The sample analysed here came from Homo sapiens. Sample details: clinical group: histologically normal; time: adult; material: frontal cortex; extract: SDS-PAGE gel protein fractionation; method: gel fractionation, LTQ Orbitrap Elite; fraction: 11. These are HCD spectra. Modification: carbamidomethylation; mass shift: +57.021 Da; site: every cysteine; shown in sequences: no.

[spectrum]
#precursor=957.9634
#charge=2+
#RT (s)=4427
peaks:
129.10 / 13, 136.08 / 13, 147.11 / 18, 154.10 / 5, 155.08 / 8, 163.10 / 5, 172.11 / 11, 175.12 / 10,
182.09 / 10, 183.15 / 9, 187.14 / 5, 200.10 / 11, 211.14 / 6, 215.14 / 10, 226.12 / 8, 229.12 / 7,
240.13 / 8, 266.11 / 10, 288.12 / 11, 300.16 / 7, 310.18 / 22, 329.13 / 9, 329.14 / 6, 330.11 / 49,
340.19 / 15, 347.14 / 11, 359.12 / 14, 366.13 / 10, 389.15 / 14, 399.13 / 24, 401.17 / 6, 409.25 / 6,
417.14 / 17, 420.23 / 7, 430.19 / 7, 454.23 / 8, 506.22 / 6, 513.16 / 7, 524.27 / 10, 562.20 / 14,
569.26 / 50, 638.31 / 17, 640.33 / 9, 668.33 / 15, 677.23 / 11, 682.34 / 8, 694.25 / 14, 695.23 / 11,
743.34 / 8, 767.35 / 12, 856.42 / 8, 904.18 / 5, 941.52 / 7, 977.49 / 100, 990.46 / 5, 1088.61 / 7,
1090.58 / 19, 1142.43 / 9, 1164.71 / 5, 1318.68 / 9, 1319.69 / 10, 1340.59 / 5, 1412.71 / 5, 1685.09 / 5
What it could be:
1. QAM(ox)SYDLLPIENDVYK (prob. 0.99)
Modified residues: oxidation on M3; Calculated mass: 1913.9081 Da; Matched intensity: 68%; Bond coverage: 11 of 15; From protein: Syntaxin-binding protein 1 (STXBP1, P61764); Location: 250-265; Species: Homo sapiens; Observed mass: 1913.912 Da
Explained peaks: 977.49 [y8], 569.26 [internal-PIEND], 330.11 [b3-17], 310.18 [y2], 1090.58 [y9], 147.11 [y1], 417.14 [b4-17], 638.31 [y5], 340.19 [internal-PIE], 668.33 [internal-PIENDV], 359.12 [internal-END], 694.25 [b6-18], 136.08 [Y immonium], 129.10 [y1-18], 767.35 [y6], 347.14 [b3], 172.11 [a2], 200.10 [b2], 695.23 [b6-17], 182.09 [b2-18], 366.13 [internal-SYD], 524.27 [y4], 1319.69 [y11 isotope], 1318.68 [y11], 329.13 [b3-18], 183.15 [internal-LP-28], 454.23 [internal-PIEN], 229.12 [internal-DL], 513.16 [internal-M(ox)SYD], 409.25 [y3], 329.14 [internal-NDV], 211.14 [internal-LP]